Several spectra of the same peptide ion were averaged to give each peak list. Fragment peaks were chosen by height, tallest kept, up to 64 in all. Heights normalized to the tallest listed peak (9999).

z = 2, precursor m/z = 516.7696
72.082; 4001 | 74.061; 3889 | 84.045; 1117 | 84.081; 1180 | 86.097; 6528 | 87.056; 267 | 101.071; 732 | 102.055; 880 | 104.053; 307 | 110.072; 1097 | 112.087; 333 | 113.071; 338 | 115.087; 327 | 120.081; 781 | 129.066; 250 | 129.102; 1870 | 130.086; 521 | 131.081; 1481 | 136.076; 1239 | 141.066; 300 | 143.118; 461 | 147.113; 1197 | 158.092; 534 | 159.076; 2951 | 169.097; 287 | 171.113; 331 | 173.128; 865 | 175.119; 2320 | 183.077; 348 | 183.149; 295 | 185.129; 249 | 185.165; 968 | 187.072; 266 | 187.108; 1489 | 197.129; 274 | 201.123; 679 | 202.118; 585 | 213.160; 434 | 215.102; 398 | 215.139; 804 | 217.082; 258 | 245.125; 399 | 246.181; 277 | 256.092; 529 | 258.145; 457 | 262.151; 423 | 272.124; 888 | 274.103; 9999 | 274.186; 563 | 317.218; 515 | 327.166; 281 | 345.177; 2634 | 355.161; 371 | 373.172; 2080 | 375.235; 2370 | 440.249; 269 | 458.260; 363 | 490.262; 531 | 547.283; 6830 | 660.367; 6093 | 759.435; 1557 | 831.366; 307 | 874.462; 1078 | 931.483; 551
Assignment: TGDVIGDLSR 0.99
PTMs: none
Elemental formula: C42H73N13O17
Intensity explained: 78%
Bonds covered: 9 of 9
Organism: Escherichia coli
Order not shown by the fragments: none
Fragment ions: y1 (175.119) | y2 (262.151) | y3 (375.235) | y4 (490.262) | y5 (547.283) | y6 (660.367) | y7 (759.435) | y8 (874.462) | y9 (931.483) | b2 (159.076) | b3 (274.103) | b4 (373.172) | y1-NH3 (158.092) | y2-NH3 (245.125) | b2-H2O (141.066) | b3-H2O (256.092) | b4-H2O (355.161) | a1 (74.061) | a2 (131.081) | a4 (345.177) | IG-CO internal (143.118) | IG internal (171.113) | LS-CO internal (173.128) | VI-CO internal (185.165) | DV-CO internal (187.108) | LS internal (201.123) | VI internal (213.160) | DV internal (215.102) | GDV internal (272.124) | imm. V (72.082) | imm. L/I (86.097) | imm. R-NH3 (112.087)

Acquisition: Sample organism: Escherichia coli. Fragment ions were generated by HCD.